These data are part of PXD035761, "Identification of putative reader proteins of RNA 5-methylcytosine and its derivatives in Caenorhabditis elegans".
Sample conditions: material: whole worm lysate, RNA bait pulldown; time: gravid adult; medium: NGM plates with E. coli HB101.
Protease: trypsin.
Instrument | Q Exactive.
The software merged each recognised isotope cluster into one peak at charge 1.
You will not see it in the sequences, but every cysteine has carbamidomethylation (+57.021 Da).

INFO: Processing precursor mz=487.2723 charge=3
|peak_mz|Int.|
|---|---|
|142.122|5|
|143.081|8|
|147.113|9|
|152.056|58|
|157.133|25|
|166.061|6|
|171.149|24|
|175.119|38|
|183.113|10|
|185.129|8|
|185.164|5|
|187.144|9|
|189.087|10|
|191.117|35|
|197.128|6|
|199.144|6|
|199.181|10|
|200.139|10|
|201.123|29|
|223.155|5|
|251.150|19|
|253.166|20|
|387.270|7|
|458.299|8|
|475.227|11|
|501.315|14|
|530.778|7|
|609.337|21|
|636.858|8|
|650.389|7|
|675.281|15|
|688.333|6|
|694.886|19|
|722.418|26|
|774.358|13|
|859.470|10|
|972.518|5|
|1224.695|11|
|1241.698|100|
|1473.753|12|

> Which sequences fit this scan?
AFIRPSGTENIVR, 99%

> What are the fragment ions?
175.119	y1
191.117	a2
387.270	y3
501.315	y4
694.886	y12^2+
972.518	y9
1241.698	y11

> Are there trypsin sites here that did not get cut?
Zero missed sites.

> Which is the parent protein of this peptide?
Phosphoacetylglucosamine mutase (pgm-3, Q19680), residues 509 to 521.